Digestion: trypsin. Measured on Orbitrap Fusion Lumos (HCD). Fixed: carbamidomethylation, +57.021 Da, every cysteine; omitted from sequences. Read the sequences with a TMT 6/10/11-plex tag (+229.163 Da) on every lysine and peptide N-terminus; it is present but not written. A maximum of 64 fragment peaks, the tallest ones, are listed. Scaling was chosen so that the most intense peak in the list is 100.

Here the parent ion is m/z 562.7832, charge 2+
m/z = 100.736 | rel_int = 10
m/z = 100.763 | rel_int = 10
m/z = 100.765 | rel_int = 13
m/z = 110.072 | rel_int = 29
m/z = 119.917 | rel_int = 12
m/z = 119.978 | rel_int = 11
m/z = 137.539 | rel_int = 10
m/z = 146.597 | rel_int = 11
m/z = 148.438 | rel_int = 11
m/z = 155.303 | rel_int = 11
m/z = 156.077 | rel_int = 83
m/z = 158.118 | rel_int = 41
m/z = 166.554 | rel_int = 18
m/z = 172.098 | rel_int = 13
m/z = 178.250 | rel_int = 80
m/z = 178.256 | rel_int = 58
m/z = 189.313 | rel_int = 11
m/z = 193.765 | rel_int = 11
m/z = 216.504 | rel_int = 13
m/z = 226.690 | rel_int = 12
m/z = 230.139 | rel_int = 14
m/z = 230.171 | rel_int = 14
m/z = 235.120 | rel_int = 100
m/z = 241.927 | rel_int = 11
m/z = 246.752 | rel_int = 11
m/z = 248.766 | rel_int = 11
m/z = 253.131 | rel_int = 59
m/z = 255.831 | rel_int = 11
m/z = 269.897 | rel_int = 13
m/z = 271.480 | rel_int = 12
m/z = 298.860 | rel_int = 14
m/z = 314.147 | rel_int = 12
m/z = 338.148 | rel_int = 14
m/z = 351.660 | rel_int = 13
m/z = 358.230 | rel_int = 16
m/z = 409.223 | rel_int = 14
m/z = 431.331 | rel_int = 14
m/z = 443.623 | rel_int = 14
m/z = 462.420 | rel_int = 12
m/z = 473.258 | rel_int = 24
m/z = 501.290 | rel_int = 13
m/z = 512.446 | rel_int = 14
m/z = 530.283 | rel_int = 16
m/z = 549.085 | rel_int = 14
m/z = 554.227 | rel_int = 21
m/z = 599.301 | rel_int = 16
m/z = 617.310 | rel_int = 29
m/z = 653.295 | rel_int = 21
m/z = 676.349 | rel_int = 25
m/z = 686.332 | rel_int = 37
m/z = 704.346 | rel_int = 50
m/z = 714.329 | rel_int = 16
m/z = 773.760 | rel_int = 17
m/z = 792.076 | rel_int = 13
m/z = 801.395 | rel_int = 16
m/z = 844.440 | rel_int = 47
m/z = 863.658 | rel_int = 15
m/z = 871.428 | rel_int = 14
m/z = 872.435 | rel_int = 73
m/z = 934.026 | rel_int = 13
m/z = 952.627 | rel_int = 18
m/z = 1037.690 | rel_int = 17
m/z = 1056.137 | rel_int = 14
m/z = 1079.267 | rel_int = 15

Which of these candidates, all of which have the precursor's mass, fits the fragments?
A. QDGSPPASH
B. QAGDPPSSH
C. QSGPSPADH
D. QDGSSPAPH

Result: D, QDGSSPAPH.

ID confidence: secure
Matched peaks:
- 110.072: immonium H
- 156.077: y_1
- 230.171: whole tag
- 235.120: y_2-H2O
- 253.131: y_2
- 358.230: b_1
- 473.258: b_2
- 530.283: b_3
- 599.301: b_4-H2O
- 617.310: b_4
- 676.349: a_5
- 686.332: b_5-H2O
- 704.346: b_5
- 801.395: b_6
- 844.440: a_7
- 872.435: b_7